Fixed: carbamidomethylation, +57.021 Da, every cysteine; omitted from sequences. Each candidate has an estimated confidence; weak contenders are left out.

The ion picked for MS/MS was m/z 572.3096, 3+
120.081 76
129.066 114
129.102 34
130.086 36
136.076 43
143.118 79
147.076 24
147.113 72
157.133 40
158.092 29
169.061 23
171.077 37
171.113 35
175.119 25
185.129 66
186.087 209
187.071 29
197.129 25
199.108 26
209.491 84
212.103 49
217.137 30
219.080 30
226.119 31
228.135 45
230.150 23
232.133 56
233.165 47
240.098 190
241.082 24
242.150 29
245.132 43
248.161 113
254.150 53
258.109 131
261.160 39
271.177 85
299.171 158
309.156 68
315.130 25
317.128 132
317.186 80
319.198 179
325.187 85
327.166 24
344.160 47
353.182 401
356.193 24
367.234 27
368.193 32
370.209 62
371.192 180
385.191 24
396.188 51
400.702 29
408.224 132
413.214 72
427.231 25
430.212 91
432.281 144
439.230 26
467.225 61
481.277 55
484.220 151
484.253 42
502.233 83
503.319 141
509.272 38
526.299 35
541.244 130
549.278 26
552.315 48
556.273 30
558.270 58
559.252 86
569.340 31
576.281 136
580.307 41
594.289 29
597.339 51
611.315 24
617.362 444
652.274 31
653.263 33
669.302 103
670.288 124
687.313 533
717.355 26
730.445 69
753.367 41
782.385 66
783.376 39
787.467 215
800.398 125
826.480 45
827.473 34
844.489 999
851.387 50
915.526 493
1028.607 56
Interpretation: EQLMGQIAGGINALATK
Confidence: 99%
Competing matches: nothing close
Mods: none
Elemental formula: C73H127N21O24S
Precursor mass error: -0.8 ppm
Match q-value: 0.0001
Measured neutral mass: 1713.907 Da
Stretches of unproven order: E1-Q2
Peak assignments: 147.113 = y1; 248.161 = y2; 319.198 = y3; 432.281 = y4; 503.319 = y5; 617.362 = y6; 730.445 = y7; 787.467 = y8; 844.489 = y9; 915.526 = y10; 1028.607 = y11; 258.109 = b2; 371.192 = b3; 502.233 = b4; 559.252 = b5; 687.313 = b6; 800.398 = b7; 129.102 = y1-H2O; 130.086 = y1-NH3; 230.150 = y2-H2O; 826.480 = y9-H2O; 240.098 = b2-H2O; 241.082 = b2-NH3; 353.182 = b3-H2O; 484.220 = b4-H2O; 541.244 = b5-H2O; 669.302 = b6-H2O; 670.288 = b6-NH3; 782.385 = b7-H2O; 783.376 = b7-NH3; 129.066 = internal-AG; 143.118 = internal-GI-CO; 157.133 = internal-IA-CO; 158.092 = internal-GQ-CO; 171.113 = internal-GI; 185.129 = internal-IA; 186.087 = internal-GQ; 217.137 = internal-LM-CO; 228.135 = internal-IN; 242.150 = internal-QL; 245.132 = internal-LM; 299.171 = internal-GQI; 317.128 = internal-MGQ; 356.193 = internal-GINA; 370.209 = internal-GQIA; 430.212 = internal-QLMG

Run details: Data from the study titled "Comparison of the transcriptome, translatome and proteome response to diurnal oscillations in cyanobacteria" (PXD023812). Sample origin: Synechocystis sp. PCC 6803 substr. GT-I. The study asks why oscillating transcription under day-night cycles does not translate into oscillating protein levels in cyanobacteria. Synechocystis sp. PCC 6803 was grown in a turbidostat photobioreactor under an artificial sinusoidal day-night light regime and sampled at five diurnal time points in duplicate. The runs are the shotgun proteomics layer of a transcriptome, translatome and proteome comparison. Bead-beating lysis in 8 M urea/TEAB, DTT/CAA reduction-alkylation, Lys-C then trypsin digestion, C18 Sep-Pak cleanup; nanoLC on 50 cm C18 column, 90 min gradient, Q Exactive HF data-dependent Top 8 acquisition. Conditions of this sample: strain: PCC 6803 substrain GT-I; material: cells; medium: BG-11; setting: turbidostat photobioreactor, artificial day-night light regime, 7% CO2. The protease here was trypsin. The measurements used Q Exactive HF as the mass spectrometer and HCD for fragmentation.